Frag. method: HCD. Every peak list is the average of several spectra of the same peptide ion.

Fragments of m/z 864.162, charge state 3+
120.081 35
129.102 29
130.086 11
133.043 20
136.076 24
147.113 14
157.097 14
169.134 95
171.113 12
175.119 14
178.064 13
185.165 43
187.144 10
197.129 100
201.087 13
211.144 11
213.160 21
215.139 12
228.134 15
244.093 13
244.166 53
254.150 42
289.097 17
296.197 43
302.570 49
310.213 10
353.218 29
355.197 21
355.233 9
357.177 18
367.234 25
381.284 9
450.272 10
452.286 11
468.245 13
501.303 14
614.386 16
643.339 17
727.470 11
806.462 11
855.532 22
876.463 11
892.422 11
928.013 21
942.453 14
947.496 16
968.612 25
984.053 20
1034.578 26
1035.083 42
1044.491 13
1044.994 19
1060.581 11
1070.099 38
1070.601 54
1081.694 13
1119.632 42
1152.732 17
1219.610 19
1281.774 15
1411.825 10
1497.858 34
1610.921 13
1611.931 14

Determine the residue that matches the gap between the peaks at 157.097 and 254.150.
The peaks are 97.053 apart, matching proline (P) with residue mass 97.053.

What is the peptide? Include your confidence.
* [+43.0058]-LPVVATLNELSEEALIQILKEPK	99%

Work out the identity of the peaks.
  147.113 y1 +K
  244.166 y2 +P
  501.303 y4 +KE
  614.386 y5 +L
  727.470 y6 +I
  855.532 y7 +Q
  968.612 y8 +I
  1081.694 y9 +L
  1152.732 y10 +A
  1281.774 y11 +E
  1497.858 y13 +SE
  1610.921 y14 +L
  984.053 y17(2+) +LNE
  1034.578 y18(2+) +T
  1070.099 y19(2+) +A
  1119.632 y20(2+) +V
  157.097 b1 +[+43.0058]-L
  254.150 b2 +P
  353.218 b3 +V
  452.286 b4 +V
  130.086 y1-NH3
  355.197 y3-H2O
  355.233 y6-H2O(2+)
  129.102 a1
  296.197 internal-PVV
  357.177 internal-LNE
  367.234 internal-PVVA
  1035.083 y18(2+) M+1
  1070.601 y19(2+) M+1
  1611.931 y14 M+1

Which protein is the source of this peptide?
ATP-dependent Clp protease ATP-binding subunit ClpX (clpX, P0A6H1), residues 308 to 330.

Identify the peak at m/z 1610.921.
m/z 1610.921, ion y14, the last 14 residues (LSEEALIQILKEPK), charge 1+.